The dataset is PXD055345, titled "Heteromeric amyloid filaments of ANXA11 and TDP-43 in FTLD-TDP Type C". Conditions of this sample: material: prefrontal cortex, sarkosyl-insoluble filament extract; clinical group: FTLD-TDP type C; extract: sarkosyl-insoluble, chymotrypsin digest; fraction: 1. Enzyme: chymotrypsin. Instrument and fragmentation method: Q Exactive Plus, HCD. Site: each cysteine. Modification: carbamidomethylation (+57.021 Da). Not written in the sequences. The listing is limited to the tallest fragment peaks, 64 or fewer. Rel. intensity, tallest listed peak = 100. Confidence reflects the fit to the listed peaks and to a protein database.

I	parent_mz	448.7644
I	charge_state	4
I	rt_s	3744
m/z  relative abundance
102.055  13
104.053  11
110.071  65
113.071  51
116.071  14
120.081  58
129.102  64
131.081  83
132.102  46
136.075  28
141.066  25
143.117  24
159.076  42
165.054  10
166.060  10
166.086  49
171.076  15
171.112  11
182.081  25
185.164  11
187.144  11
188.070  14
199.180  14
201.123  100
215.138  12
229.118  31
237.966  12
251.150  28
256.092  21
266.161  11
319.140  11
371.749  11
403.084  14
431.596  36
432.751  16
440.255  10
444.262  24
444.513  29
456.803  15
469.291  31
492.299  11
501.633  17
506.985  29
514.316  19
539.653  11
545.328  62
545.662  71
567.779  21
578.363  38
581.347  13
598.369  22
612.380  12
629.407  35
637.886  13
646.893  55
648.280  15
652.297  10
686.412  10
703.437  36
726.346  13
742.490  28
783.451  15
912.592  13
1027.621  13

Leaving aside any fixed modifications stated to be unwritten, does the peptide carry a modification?
No, none.

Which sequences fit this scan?
1. GTDILHKDGIINRKVL | secure

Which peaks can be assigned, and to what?
132.102 y_1
629.407 y_5
742.490 y_6
371.749 y_6++
912.592 y_8
456.803 y_8++
1027.621 y_9
514.316 y_9++
578.363 y_10++
646.893 y_11++
431.596 y_11+++
703.437 y_12++
469.291 y_12+++
506.985 y_13+++
545.328 y_14+++
159.076 b_2
612.380 y_5-NH3
637.886 y_11-H2O++
141.066 b_2-H2O
256.092 b_3-H2O
131.081 a_2
444.262 p-H2O++++
444.513 p-NH3++++
143.117 internal GI-CO
171.112 internal GI
201.123 internal DI-CO
229.118 internal DI
251.150 internal LH
266.161 internal HK
110.071 imm. H
545.662 y_14+++ isotope

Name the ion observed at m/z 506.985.
m/z 506.985 is labelled y_13+++, which refers to the last 13 residues (ILHKDGIINRKVL), charge 3+.

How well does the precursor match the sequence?
Error in ppm: -4.6 (calculated m/z 448.7664).